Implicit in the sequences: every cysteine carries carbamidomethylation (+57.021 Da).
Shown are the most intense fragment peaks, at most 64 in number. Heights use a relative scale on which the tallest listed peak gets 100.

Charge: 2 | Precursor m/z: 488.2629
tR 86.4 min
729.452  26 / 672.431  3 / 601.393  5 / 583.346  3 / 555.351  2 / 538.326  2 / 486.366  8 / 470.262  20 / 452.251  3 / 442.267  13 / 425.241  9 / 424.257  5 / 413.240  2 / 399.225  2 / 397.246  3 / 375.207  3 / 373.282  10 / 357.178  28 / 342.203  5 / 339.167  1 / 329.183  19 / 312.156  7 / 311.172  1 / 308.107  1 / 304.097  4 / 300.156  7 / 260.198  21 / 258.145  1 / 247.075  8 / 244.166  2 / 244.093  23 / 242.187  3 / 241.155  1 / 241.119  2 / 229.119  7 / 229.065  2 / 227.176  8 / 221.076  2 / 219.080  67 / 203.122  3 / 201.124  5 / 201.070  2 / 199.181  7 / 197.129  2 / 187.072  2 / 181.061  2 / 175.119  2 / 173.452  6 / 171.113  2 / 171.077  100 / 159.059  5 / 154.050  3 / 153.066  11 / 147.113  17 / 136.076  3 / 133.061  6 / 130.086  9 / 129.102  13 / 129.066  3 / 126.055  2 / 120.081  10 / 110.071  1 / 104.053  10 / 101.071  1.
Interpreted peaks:
y1 +K	147.11
y2 +L	260.20
y3 +L	373.28
y4 +L	486.37
y5 +D	601.39
y6 +A	672.43
y7 +G	729.45
b2 +DM	247.08
b3 +G	304.10
y1-H2O	129.10
y1-NH3	130.09
y2-H2O	242.19
b2-H2O	229.07
a2	219.08
int(GAD)	244.09
int(ADL)	300.16
int(DLL)	342.20
int(GADL)	357.18
int(ADLL)	413.24
M immonium	104.05
Top candidate: DMGADLLLK
Estimated probability: 99%
Chemical formula: C42H74N10O14S
Backbone bonds with an ion: 7 of 8
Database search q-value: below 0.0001
Taxon: Fusobacterium nucleatum
Precursor neutral mass: 974.511 Da

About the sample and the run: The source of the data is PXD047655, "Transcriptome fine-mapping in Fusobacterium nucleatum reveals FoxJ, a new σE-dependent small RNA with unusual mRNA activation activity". Sample origin: Fusobacterium nucleatum subsp. nucleatum ATCC 23726. Experimental condition: strain: ATCC 23726; material: cells; genome: NZ_CP028109.1. The peptides come from proteins digested with trypsin. MS/MS on Orbitrap Fusion, fragmentation by HCD.